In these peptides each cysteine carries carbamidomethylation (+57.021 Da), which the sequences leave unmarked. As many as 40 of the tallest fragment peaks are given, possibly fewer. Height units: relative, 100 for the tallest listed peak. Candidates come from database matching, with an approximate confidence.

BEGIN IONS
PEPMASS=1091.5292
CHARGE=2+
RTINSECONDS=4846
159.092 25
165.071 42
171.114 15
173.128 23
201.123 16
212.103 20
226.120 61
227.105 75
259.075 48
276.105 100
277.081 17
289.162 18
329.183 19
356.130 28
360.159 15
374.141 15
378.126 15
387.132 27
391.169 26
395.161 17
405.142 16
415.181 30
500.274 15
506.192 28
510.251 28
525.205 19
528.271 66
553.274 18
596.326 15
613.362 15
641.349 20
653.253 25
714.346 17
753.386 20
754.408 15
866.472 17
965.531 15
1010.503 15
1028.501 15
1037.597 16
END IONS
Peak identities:
159.092 → imm W
171.114 → b2
226.120 → y2-H2O
227.105 → y2-NH3
374.141 → y3-NH3
391.169 → y3
500.274 → a5
506.192 → int TEM[+15.9949]Q
510.251 → b5-H2O
525.205 → int FTEM[+15.9949]
528.271 → b5
613.362 → a6
641.349 → b6
1010.503 → b9-H2O
1028.501 → b9
Candidate peptides:
* IGLEDIWNSLSSVFTEM[+15.9949]QP: good, 85%
Modified residues: oxidation on M17
Formula: C97H148N22O33S
Precursor error: +6.3 ppm
Explained intensity: 42%
Bond coverage: 5 of 18
Taxon: Homo sapiens
Measured neutral mass: 2181.044 Da
Order not shown by the fragments: I1-G2, L3-D5, W7-S9, L10-E16, M17-P19

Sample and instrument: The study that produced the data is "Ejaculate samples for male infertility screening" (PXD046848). The biological source of the sample is Homo sapiens. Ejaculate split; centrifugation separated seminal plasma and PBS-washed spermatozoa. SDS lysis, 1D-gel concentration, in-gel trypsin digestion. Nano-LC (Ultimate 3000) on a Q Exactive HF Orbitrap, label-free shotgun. Conditions of this sample: material: spermatozoa; clinical group: healthy normozoospermic fertile. Digestion was done with trypsin. Data acquired on Q Exactive HF.